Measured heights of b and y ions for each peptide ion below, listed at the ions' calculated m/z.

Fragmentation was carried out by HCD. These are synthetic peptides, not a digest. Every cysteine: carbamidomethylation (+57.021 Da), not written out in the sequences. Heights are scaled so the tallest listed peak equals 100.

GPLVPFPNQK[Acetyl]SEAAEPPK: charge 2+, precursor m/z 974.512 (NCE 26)
155.081 <7> (b(2)),
244.166 <3> (y(2)),
268.166 <40> (b(3)),
341.218 <30> (y(3)),
367.234 <24> (b(4)),
464.287 <1> (b(5)),
470.261 <1> (y(4)),
611.355 <7> (b(6)),
612.335 <1> (y(6)),
669.338 <42> (y(12)++),
742.873 <4> (y(13)++),
791.399 <100> (y(14)++),
828.410 <3> (y(8)),
840.933 <16> (y(15)++),
998.515 <3> (y(9)),
1337.670 <25> (y(12)),
1484.738 <3> (y(13)),
1581.791 <77> (y(14)),
1607.806 <8> (b(15))

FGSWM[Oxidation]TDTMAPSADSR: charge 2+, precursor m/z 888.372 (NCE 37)
175.119 <16> (y(1)),
205.097 <13> (b(2)),
262.151 <100> (y(2)),
292.129 <11> (b(3)),
377.178 <6> (y(3)),
535.247 <5> (y(5)),
632.300 <71> (y(6)),
703.337 <34> (y(7)),
834.377 <26> (y(8)),
935.425 <44> (y(9)),
1050.452 <22> (y(10)),
1151.500 <34> (y(11)),
1298.535 <4> (y(12))

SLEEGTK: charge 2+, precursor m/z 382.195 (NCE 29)
147.113 <15> (y(1)),
201.123 <24> (b(2)),
248.160 <10> (y(2)),
305.182 <33> (y(3)),
330.166 <1> (b(3)),
338.679 <4> (y(6)++),
434.225 <23> (y(4)),
563.267 <100> (y(5)),
676.351 <12> (y(6))

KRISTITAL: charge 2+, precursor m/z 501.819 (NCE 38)
132.102 <100> (y(1)),
203.139 <86> (y(2)),
285.203 <14> (b(2)),
293.687 <8> (b(5)++),
304.187 <7> (y(3)),
350.229 <5> (b(6)++),
398.287 <5> (b(3)),
400.753 <8> (b(7)++),
436.272 <13> (b(8)++),
485.319 <8> (b(4)),
586.367 <58> (b(5)),
699.451 <53> (b(6)),
800.499 <37> (b(7)),
871.536 <32> (b(8))

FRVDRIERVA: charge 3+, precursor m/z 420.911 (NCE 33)
304.177 <12> (b(2)),
337.690 <25> (b(5)++),
345.224 <49> (y(3)),
372.230 <76> (y(6)++),
429.743 <22> (y(7)++),
458.754 <59> (b(7)++),
474.267 <63> (y(4)),
479.277 <100> (y(8)++),
518.272 <48> (b(4)),
587.351 <37> (y(5))

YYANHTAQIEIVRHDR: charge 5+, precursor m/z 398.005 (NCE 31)
175.119 <38> (y(1)),
265.824 <1> (y(6)+++),
290.146 <3> (y(2)),
292.157 <3> (y(4)++),
327.134 <6> (b(2)),
341.691 <15> (y(5)++),
398.233 <100> (y(6)++),
411.182 <1> (b(7)++),
427.205 <11> (y(3)),
462.754 <36> (y(7)++),
475.212 <2> (b(8)++),
519.296 <8> (y(8)++),
566.290 <6> (b(14)+++),
669.368 <5> (y(11)++),
821.358 <5> (b(7)),
949.416 <4> (b(8))

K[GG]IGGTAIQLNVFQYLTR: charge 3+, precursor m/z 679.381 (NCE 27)
175.119 <5> (y(1)),
276.167 <13> (y(2)),
321.682 <2> (b(6)++),
340.690 <1> (y(5)++),
356.229 <8> (b(2)),
378.224 <10> (b(7)++),
389.251 <8> (y(3)),
413.251 <2> (b(3)),
414.224 <4> (y(6)++),
442.253 <21> (b(8)++),
470.272 <1> (b(4)),
498.795 <12> (b(9)++),
520.780 <1> (y(8)++),
552.314 <23> (y(4)),
555.817 <12> (b(10)++),
571.320 <4> (b(5)),
577.322 <4> (y(9)++),
605.351 <19> (b(11)++),
641.351 <4> (y(10)++),
642.357 <47> (b(6)),
678.885 <13> (b(12)++),
680.373 <32> (y(5)),
755.441 <40> (b(7)),
824.446 <2> (b(14)++),
827.441 <100> (y(6)),
883.500 <40> (b(8)),
926.509 <27> (y(7)),
996.584 <9> (b(9)),
1040.552 <48> (y(8)),
1110.627 <6> (b(10)),
1153.636 <21> (y(9)),
1209.695 <5> (b(11)),
1281.695 <5> (y(10)),
1356.763 <1> (b(12))

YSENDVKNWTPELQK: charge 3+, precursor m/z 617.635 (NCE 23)
147.113 <6> (y(1)),
251.103 <14> (b(2)),
275.171 <2> (y(2)),
307.679 <9> (y(5)++),
358.203 <4> (y(6)++),
388.255 <4> (y(3)),
418.693 <2> (b(7)++),
451.243 <3> (y(7)++),
475.714 <2> (b(8)++),
508.264 <2> (y(8)++),
568.754 <8> (b(9)++),
614.351 <100> (y(5)),
619.278 <12> (b(10)++),
715.398 <32> (y(6)),
736.381 <8> (y(12)++),
800.902 <21> (y(13)++),
844.418 <29> (y(14)++),
852.897 <3> (b(14)++),
901.478 <11> (y(7)),
950.421 <5> (b(8)),
1015.521 <9> (y(8)),
1136.501 <3> (b(9))

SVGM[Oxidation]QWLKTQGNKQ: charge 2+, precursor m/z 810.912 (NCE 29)
147.076 <35> (y(1)),
187.108 <25> (b(2)),
244.129 <83> (b(3)),
275.171 <60> (y(2)),
389.214 <12> (y(3)),
391.165 <35> (b(4)),
446.236 <45> (y(4)),
519.223 <25> (b(5)),
574.294 <12> (y(5)),
615.833 <8> (y(10)++),
673.830 <5> (b(12)++),
675.342 <67> (y(6)),
689.351 <18> (y(11)++),
705.302 <20> (b(6)),
717.862 <100> (y(12)++),
737.877 <20> (b(13)++),
767.396 <12> (y(13)++),
803.437 <90> (y(7)),
818.387 <22> (b(7)),
916.521 <62> (y(8)),
946.482 <5> (b(8)),
1047.529 <12> (b(9)),
1102.600 <52> (y(9)),
1175.588 <20> (b(10)),
1230.659 <22> (y(10)),
1232.609 <5> (b(11)),
1346.652 <20> (b(12)),
1377.694 <2> (y(11)),
1434.716 <10> (y(12)),
1474.747 <5> (b(13))

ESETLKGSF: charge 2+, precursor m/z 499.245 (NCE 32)
166.086 <100> (y(1)),
217.082 <20> (b(2)),
253.118 <17> (y(2)),
310.140 <3> (y(3)),
326.687 <3> (y(6)++),
346.124 <2> (b(3)),
416.706 <2> (b(8)++),
438.235 <93> (y(4)),
551.319 <54> (y(5)),
652.366 <51> (y(6)),
745.373 <5> (b(7)),
781.409 <16> (y(7)),
832.405 <4> (b(8)),
868.441 <9> (y(8))

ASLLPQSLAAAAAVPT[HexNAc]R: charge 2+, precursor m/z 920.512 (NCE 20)
272.160 <31> (b(3)),
385.245 <75> (b(4)),
576.299 <24> (y(3)),
728.394 <100> (y(13)++),
810.472 <12> (b(8)),
881.509 <9> (b(9)),
952.546 <7> (b(10)),
1023.583 <10> (b(11)),
1165.658 <30> (b(13)),
1264.726 <76> (b(14)),
1455.780 <38> (y(13))

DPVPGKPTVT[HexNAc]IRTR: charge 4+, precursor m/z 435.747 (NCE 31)
175.119 <2> (y(1)),
213.087 <28> (b(2)),
312.155 <9> (b(3)),
382.887 <6> (y(8)+++),
425.586 <4> (y(9)+++),
444.593 <1> (y(10)+++),
474.777 <3> (y(6)++),
476.944 <82> (y(11)+++),
509.967 <4> (y(12)+++),
525.301 <7> (y(7)++),
573.828 <100> (y(8)++),
637.875 <6> (y(9)++),
666.386 <30> (y(10)++),
714.912 <10> (y(11)++)

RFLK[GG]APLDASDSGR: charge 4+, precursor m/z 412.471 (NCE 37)
160.090 <3> (y(3)++),
175.119 <27> (y(1)),
232.140 <23> (y(2)),
304.177 <14> (b(2)),
319.172 <100> (y(3)),
330.203 <6> (b(4)++),
365.722 <4> (b(5)++),
414.248 <6> (b(6)++),
417.261 <32> (b(3)),
434.199 <52> (y(4)),
521.231 <41> (y(5)),
592.269 <18> (y(6)),
659.399 <15> (b(4)),
707.295 <16> (y(7)),
730.436 <20> (b(5)),
820.380 <5> (y(8))

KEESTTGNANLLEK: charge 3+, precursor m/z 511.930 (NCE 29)
147.113 <65> (y(1)),
258.145 <54> (b(2)),
276.155 <42> (y(2)),
389.239 <50> (y(3)),
429.738 <7> (y(8)++),
459.712 <20> (b(9)++),
474.219 <21> (b(4)),
480.261 <11> (y(9)++),
502.324 <43> (y(4)),
573.275 <7> (b(11)++),
575.267 <51> (b(5)),
616.366 <86> (y(5)),
676.315 <34> (b(6)),
687.404 <100> (y(6)),
733.336 <49> (b(7)),
801.446 <63> (y(7)),
847.379 <35> (b(8)),
858.468 <85> (y(8))